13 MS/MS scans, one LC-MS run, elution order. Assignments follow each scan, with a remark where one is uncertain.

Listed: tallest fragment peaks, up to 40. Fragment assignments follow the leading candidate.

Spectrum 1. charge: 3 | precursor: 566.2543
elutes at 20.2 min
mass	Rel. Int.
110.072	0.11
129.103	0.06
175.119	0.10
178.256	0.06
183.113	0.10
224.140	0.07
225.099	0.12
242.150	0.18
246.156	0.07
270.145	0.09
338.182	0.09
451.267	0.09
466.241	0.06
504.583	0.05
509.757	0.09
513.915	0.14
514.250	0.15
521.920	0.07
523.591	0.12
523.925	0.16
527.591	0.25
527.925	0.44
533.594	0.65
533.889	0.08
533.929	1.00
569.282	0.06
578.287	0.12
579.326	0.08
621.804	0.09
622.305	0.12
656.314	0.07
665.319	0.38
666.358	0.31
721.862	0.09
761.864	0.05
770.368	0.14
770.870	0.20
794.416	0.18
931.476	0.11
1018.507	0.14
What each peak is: y1+ 175.119; y2+ 338.182; y3+ 451.267; y4+ 579.326; y5+ 666.358; y6+ 794.416; y7+ 931.476; y7++ 466.241; y8+ 1018.507; y8++ 509.757; y9++ 578.287; y10++ 621.804; y11++ 665.319; y12++ 721.862; y9-H2O++ 569.282; y11-H2O++ 656.314; b3-H3PO4+ 270.145; p-H3PO4+++ 533.594; SH internal 225.099; QI internal 242.150; imm H 110.072; p-H3PO4+++ M+1 533.929; y10++ M+1 622.305
Peptide: S(+79.97)SLSSHSHQSQIYR, probability 0.60; else SS(+79.97)LSSHSHQSQIYR, probability 0.40
Positional isomers that this scan does not fully resolve.
Species: Mus musculus

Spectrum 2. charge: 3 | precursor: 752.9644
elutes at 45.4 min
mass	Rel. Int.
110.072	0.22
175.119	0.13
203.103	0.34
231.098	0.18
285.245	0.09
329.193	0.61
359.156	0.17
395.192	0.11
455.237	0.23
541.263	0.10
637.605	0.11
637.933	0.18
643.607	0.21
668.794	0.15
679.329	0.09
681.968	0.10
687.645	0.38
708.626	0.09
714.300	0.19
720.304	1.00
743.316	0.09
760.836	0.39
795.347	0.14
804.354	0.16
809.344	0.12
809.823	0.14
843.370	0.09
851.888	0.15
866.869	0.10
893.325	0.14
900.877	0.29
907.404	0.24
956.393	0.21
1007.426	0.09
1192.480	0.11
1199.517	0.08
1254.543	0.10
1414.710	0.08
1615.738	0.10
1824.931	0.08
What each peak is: y1+ 175.119; y3+ 329.193; y14++ 809.823; y15++ 893.325; b2+ 231.098; b3+ 359.156; y5-H3PO4+ 455.237; y7-H3PO4+ 679.329; y11-H3PO4+ 1199.517; y12-H3PO4++ 668.794; y14-H3PO4++ 760.836; y16-H3PO4++ 900.877; b5-H3PO4+ 541.263; b11-H3PO4+ 1254.543; a2+ 203.103; p-H3PO4+++ 720.304; imm H 110.072
Peptide: TEQLS(+79.97)PSHYNDQSHGS(+79.97)PGR, probability 0.98
Mass error: +3.5 ppm; Backbone bonds with an ion: 6 of 18; Species: Mus musculus; Order taken from the database: T1-E2, P6-S16, P17-G18

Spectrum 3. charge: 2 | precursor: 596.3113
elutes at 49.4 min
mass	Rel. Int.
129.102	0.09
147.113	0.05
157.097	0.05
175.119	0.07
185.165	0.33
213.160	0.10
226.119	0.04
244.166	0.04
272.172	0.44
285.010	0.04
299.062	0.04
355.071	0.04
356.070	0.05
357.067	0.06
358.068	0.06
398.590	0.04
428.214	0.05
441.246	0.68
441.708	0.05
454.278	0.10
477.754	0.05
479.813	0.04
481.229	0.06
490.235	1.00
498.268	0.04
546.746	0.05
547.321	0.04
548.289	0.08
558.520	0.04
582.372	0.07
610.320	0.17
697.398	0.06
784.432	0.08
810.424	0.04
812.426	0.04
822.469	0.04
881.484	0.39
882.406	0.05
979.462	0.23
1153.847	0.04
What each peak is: y1+ 175.119; y2+ 272.172; y7+ 882.406; y7++ 441.708; y8+ 979.462; y8++ 490.235; b2+ 213.160; y4-H3PO4+ 454.278; y5-H3PO4+ 582.372; y6-H3PO4+ 697.398; y7-H3PO4+ 784.432; y8-H3PO4+ 881.484; y8-H3PO4++ 441.246; y8-H2O++ 481.229; b8-H3PO4+ 822.469; a2+ 185.165; p-H3PO4++ 547.321; PSDK internal 428.214
Peptide: LVPSDKLS(+79.97)PR, probability 0.98
Mass error: +1.7 ppm; Backbone bonds with an ion: 4 of 9; Species: Mus musculus; Order taken from the database: L1-V2, S4-S8

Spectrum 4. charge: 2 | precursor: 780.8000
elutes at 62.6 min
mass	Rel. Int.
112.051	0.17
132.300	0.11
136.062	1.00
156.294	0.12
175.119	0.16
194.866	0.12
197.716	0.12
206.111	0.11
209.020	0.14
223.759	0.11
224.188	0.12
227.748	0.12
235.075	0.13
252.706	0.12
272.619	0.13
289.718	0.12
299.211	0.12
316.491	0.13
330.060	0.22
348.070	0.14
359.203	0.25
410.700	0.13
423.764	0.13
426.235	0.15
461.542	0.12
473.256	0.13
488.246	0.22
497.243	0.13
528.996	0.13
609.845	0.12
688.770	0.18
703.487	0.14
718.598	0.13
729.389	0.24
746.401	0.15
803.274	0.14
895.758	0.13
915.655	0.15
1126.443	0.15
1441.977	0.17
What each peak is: y1+ 175.119; y3+ 359.203; y4+ 488.246; y6+ 729.389; b2+ 235.075
Peptide: SM(+15.99)S(+79.97)ADEDLQEPSR, probability 0.85
Mass error: +2.8 ppm; Backbone bonds with an ion: 5 of 12; Species: Mus musculus; Order taken from the database: S1-M2, S3-D7, L8-Q9, P11-S12

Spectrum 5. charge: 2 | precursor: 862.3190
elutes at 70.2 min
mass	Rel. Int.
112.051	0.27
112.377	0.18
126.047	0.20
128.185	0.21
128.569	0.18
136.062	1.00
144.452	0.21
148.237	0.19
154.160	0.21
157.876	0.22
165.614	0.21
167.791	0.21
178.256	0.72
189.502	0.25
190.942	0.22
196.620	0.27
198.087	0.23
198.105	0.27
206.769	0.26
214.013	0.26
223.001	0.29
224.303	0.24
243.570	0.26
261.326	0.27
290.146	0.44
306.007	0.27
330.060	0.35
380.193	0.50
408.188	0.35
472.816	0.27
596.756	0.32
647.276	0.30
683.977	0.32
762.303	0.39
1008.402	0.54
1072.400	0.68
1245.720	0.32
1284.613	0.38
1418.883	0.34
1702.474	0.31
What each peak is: y2+ 290.146; y5+ 647.276; y6+ 762.303; y8+ 1072.400; y8-CH4SO+ 1008.402
Peptide: QNS(+79.97)LEYM(+15.99)DQNDDR, probability 0.90
Mass error: +2.4 ppm; Backbone bonds with an ion: 4 of 12; Species: Mus musculus; Order taken from the database: Q1-E5, Y6-M7, Q9-D11, D12-R13

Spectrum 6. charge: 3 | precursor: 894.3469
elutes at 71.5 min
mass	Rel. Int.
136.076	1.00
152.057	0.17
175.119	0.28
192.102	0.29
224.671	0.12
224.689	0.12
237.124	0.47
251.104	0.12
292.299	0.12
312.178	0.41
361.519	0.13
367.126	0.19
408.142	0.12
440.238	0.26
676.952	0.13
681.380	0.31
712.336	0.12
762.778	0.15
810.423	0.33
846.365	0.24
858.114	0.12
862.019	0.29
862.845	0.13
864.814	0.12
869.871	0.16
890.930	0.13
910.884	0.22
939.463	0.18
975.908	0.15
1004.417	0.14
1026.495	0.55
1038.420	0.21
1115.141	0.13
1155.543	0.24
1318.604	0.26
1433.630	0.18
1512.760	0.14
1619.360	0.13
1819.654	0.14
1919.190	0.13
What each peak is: y1+ 175.119; y2+ 312.178; y3+ 440.238; y5+ 681.380; y6+ 810.423; y7+ 939.463; y8+ 1026.495; y9+ 1155.543; y10+ 1318.604; y11+ 1433.630; y13++ 846.365; y14++ 910.884; y17-H3PO4++ 1038.420; a2+ 237.124; EDY internal 408.142; imm Y 136.076
Peptide: YTDQS(+79.97)GEEEEDYESEEQLQHR, probability 0.90; else YT(+79.97)DQSGEEEEDYESEEQLQHR, probability 0.10
Positional isomers that this scan does not fully resolve.
Mass error: +3.8 ppm; Backbone bonds with an ion: 12 of 20; Species: Mus musculus; Order taken from the database: Y1-E7, Q17-L18

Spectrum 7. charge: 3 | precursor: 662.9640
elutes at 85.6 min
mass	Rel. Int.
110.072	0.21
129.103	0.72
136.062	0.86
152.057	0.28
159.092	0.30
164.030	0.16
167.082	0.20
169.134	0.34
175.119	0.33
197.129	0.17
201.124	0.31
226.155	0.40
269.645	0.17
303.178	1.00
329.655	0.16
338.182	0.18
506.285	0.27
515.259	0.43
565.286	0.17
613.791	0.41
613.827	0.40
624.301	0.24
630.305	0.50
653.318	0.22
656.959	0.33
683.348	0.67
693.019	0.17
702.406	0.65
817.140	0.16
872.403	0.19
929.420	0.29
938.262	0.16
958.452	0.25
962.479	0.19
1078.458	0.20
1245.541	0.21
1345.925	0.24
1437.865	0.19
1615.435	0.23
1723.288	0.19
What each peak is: y1+ 175.119; y2+ 303.178; y4+ 515.259; b2+ 226.155; b9+ 1078.458; b11++ 653.318; y6-H3PO4+ 683.348; p-H3PO4+++ 630.305; p-H2O+++ 656.959; imm W 159.092
Peptide: KPSSS(+79.97)PDLWKVS(+79.97)PDQR, probability 0.35; else KPS(+79.97)SSPDLWKVS(+79.97)PDQR, probability 0.30; else KPSS(+79.97)SPDLWKVS(+79.97)PDQR, probability 0.25
Positional isomers that this scan does not fully resolve.
Species: Mus musculus

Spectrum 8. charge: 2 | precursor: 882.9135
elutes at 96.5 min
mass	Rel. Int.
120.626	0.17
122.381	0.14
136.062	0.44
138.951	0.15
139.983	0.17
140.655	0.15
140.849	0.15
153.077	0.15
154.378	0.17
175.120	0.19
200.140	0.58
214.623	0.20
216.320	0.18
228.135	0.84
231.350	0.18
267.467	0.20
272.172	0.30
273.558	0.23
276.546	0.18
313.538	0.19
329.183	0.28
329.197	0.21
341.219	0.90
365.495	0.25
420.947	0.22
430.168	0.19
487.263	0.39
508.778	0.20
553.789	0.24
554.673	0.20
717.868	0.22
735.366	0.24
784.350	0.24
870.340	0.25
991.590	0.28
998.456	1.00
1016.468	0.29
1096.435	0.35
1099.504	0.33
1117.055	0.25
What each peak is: y1+ 175.120; y4+ 487.263; y7+ 870.340; y9+ 1096.435; b2+ 228.135; b3+ 341.219; y9-H3PO4+ 998.456; y10-H3PO4+ 1099.504; a2+ 200.140; VQT internal 329.183
Peptide: NILVQTPESES(+79.97)PQSR, probability 0.90; else NILVQTPES(+79.97)ESPQSR, probability 0.05
Positional isomers that this scan does not fully resolve.
Mass error: +1.9 ppm; Backbone bonds with an ion: 6 of 14; Species: Mus musculus; Order taken from the database: N1-I2, V4-T6, P7-E8, S9-S11, P12-S14

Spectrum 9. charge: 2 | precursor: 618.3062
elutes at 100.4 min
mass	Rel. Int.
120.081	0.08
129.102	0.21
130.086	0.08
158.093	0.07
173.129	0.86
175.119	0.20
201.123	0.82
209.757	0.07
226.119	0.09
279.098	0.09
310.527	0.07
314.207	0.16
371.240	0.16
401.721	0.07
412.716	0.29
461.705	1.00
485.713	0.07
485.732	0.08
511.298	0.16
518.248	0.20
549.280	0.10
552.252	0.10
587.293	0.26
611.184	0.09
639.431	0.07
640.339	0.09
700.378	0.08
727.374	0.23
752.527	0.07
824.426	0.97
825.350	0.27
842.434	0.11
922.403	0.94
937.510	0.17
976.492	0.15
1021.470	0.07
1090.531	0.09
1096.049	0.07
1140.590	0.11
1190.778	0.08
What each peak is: y1+ 175.119; y3+ 371.240; y7+ 825.350; y8+ 922.403; y8++ 461.705; y9++ 518.248; b2+ 201.123; b3+ 314.207; y1-NH3+ 158.093; y5-H3PO4+ 511.298; y6-H3PO4+ 640.339; y7-H3PO4+ 727.374; y8-H3PO4+ 824.426; y8-H3PO4++ 412.716; y9-H3PO4+ 937.510; a2+ 173.129
Peptide: SILPSEAS(+79.97)PVR, probability 0.99
Mass error: +1.6 ppm; Backbone bonds with an ion: 5 of 10; Species: Mus musculus; Order taken from the database: S1-I2, S5-S8, P9-V10
Another precursor seems to contribute: RAPFDLFENK, 2+, precursor 618.82. Ions: b5+ 587.293; b6+ 700.378; b8+ 976.492; b9+ 1090.531

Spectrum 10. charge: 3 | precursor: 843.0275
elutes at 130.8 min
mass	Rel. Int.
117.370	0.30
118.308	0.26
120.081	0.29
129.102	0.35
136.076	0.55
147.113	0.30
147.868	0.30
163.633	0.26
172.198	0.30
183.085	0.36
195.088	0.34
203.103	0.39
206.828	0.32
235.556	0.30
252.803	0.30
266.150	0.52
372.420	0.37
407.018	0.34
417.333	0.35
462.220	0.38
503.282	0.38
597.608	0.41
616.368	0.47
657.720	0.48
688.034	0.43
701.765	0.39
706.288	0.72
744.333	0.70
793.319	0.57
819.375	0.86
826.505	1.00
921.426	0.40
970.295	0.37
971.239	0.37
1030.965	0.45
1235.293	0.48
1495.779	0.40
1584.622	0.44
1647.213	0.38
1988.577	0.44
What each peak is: y1+ 147.113; y5+ 503.282; y6+ 616.368; y8+ 826.505; b2+ 195.088; b9+ 970.295; b12++ 657.720; y1-H2O+ 129.102; imm Y 136.076
Peptide: HGSGADSDY(+79.97)ENTQSGDPLLGLEGK, probability 0.75; else HGSGADS(+79.97)DYENTQSGDPLLGLEGK, probability 0.05; else HGS(+79.97)GADSDYENTQSGDPLLGLEGK, probability 0.05
Positional isomers that this scan does not fully resolve.
Species: Mus musculus

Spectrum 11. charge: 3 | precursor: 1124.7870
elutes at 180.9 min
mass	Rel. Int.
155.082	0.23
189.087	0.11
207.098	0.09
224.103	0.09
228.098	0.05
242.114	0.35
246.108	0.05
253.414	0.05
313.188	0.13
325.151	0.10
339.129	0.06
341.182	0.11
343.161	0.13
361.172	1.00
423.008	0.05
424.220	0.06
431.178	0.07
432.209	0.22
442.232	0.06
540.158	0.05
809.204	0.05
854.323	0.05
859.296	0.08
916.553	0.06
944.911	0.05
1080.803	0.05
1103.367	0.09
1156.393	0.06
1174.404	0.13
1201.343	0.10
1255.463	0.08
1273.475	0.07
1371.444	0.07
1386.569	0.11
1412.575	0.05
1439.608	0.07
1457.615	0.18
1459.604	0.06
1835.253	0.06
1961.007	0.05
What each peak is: y2+ 207.098; y4+ 361.172; y5+ 432.209; b4+ 431.178; b10+ 1201.343; b12+ 1371.444; y2-H2O+ 189.087; y3-H2O+ 246.108; y4-H2O+ 343.161; y17-H2O+ 1459.604; b2-H2O+ 155.082; b8-H3PO4+ 859.296; b10-H3PO4+ 1103.367; b11-H3PO4+ 1174.404; b12-H3PO4+ 1273.475; PSG-H2O internal 224.103; PSG internal 242.114; PSGV internal 341.182; PSGVT internal 442.232
Peptide: ATEEEDS(+79.97)DEDAVLAPSGVTGAGTGDEGDGQAPGST, probability 0.80; else AT(+79.97)EEEDSDEDAVLAPSGVTGAGTGDEGDGQAPGST, probability 0.10
Positional isomers that this scan does not fully resolve.
Species: Mus musculus

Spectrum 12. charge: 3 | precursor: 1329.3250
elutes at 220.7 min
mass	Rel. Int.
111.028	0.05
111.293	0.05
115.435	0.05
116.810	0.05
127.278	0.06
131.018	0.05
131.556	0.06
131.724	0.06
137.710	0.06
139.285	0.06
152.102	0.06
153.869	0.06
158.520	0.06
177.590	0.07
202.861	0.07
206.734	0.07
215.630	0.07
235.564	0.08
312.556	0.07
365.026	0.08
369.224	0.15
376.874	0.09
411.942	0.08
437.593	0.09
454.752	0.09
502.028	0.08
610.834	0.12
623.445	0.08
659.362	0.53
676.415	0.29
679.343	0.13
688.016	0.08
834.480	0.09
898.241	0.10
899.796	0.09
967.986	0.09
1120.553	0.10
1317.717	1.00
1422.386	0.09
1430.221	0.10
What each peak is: y3+ 369.224; y6+ 676.415; y8+ 834.480; y12++ 610.834; y13+ 1317.717; y13++ 659.362
Peptide: GFGPSILQNETY(+79.97)GAILSGSPPSSQSIPPSTTSAPPLPPR, probability 0.30; else GFGPS(+79.97)ILQNETYGAILSGSPPSSQSIPPSTTSAPPLPPR, probability 0.10; else GFGPSILQNETYGAILSGS(+79.97)PPSSQSIPPSTTSAPPLPPR, probability 0.10
Positional isomers that this scan does not fully resolve.

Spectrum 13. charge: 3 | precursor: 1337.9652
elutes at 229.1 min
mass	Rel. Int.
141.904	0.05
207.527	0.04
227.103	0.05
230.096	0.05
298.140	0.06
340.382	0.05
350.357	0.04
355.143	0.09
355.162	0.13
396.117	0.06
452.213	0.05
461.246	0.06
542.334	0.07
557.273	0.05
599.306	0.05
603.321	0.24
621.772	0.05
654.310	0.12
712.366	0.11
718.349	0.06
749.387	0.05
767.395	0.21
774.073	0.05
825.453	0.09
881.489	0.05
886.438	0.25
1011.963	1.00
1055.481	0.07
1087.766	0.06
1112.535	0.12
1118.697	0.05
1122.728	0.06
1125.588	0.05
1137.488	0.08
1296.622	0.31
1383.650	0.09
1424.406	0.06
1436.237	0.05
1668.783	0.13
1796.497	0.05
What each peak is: y5+ 461.246; y7+ 603.321; y8+ 718.349; y10+ 886.438; y12+ 1112.535; y14+ 1296.622; y15+ 1383.650; y18+ 1668.783; y21++ 1011.963; y22++ 1055.481; b3+ 396.117; b3-H3PO4+ 298.140; b6-H3PO4+ 654.310; b7-H3PO4+ 767.395; PE internal 227.103; PPC(+57.02) internal 355.143; PEQ internal 355.162; PEQP internal 452.213; PLFLA internal 542.334; PEQPLF internal 712.366
Peptide: S(+79.97)VELDQLPEQPLFLAAASPPC(+57.02)PSTSPSPEPADAAAGASR, probability 0.90
Mass error: +3.2 ppm; Backbone bonds with an ion: 11 of 38; Species: Mus musculus; Order taken from the database: S1-E3, L4-A17, P19-C21, P22-T24, P26-S27, P28-E29, P30-A31, A35-R39

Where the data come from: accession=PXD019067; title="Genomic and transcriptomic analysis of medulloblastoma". Source species: Mus musculus. Conditions of this sample: material: cerebellar neural progenitor cells (primary culture); extract: phosphopeptides. Proteolysis was carried out with trypsin. The peptides were measured on LTQ Orbitrap Elite.